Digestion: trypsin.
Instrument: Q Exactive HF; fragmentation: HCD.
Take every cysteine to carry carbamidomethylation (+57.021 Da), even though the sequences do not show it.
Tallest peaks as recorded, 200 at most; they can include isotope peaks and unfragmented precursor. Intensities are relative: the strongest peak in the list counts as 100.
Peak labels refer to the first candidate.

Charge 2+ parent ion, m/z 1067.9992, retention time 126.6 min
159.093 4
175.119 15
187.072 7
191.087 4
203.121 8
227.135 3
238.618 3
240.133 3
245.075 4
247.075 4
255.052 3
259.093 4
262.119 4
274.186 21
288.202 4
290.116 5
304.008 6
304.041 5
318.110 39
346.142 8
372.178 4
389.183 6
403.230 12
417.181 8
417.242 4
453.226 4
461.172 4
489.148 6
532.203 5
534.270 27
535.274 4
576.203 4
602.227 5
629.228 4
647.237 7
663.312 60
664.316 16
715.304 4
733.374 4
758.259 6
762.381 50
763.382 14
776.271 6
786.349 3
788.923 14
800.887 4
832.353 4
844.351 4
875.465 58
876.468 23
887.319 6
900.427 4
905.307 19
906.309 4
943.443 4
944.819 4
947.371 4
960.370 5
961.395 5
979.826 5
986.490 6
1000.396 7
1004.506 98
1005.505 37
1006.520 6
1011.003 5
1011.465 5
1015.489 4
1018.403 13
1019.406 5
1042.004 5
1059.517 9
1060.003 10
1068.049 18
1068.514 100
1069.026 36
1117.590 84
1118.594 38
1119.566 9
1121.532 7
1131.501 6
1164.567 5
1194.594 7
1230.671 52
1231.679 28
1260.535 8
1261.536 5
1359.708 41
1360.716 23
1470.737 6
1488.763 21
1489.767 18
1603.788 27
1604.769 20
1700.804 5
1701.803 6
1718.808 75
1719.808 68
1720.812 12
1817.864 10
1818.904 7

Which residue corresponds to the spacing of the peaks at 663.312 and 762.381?
That is a gap of 99.069, so it matches valine (V) (residue mass 99.068).

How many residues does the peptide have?
The peptide is 18 residues long.

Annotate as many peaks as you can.
175.119 y1
187.072 b2
245.075 internal DE
247.075 internal DM
259.093 internal EE
274.186 y2
290.116 a3
318.110 b3
346.142 internal DMV
372.178 internal EEL
389.183 a4
403.230 y3
417.181 b4
461.172 internal DMVD
489.148 internal DDEE
532.203 b5
534.270 y4
535.274 y4 isotope
629.228 b6-H2O
647.237 b6
663.312 y5
664.316 y5 isotope
758.259 b7-H2O
762.381 y6
763.382 y6 isotope
776.271 b7
875.465 y7
876.468 y7 isotope
887.319 b8-H2O
900.427 y15-H2O^2+
905.307 b8
906.309 b8 isotope
986.490 y8-H2O
1000.396 b9-H2O
1004.506 y8
1005.505 y8 isotope
1018.403 b9
1019.406 b9 isotope
1117.590 y9
1118.594 y9 isotope
1131.501 b10
1230.671 y10
1231.679 y10 isotope
1260.535 b11
1261.536 b11 isotope
1359.708 y11
1360.716 y11 isotope
1470.737 y12-H2O
1488.763 y12
1489.767 y12 isotope
1603.788 y13
1700.804 y14-H2O
1701.803 y14-H2O isotope
1718.808 y14
1719.808 y14 isotope
1720.812 y14 2nd isotope
1817.864 y15

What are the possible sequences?
ADMVDDEELLELVEMEVR
Reliability: very strong